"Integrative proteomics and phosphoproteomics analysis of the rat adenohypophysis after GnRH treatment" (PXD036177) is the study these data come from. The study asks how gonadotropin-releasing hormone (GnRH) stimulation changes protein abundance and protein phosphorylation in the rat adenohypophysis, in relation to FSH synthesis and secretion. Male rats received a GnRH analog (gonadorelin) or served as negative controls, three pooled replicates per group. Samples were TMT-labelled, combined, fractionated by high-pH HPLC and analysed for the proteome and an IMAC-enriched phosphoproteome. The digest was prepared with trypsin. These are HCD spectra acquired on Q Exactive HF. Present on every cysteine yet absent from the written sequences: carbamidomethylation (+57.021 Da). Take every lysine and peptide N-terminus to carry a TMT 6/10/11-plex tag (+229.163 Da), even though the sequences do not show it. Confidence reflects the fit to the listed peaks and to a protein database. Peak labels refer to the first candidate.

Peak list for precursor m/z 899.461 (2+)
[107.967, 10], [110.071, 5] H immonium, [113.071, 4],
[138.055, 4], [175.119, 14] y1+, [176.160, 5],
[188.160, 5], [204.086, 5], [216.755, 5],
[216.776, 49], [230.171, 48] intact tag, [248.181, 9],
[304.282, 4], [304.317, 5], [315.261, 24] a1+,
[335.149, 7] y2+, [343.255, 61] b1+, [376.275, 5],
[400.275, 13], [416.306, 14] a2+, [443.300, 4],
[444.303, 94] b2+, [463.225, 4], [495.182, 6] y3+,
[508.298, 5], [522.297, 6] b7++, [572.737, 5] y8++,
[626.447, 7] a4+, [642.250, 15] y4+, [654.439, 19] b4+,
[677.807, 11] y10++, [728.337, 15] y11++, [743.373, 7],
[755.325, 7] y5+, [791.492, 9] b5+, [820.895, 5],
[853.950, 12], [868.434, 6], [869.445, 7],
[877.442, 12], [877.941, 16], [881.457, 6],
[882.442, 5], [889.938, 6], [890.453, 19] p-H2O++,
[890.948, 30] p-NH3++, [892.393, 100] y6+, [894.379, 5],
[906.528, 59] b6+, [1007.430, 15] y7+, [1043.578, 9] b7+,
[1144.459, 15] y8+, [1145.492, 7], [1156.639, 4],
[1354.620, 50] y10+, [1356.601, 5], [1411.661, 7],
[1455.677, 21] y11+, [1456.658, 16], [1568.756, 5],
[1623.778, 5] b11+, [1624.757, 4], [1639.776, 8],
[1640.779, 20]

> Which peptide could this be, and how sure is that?
LTPIHDHIFCCR (prob. 99%)

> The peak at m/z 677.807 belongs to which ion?
m/z 677.807 is y10++: the last 10 residues (PIHDHIFCCR), charge 2+.

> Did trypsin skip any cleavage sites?
No.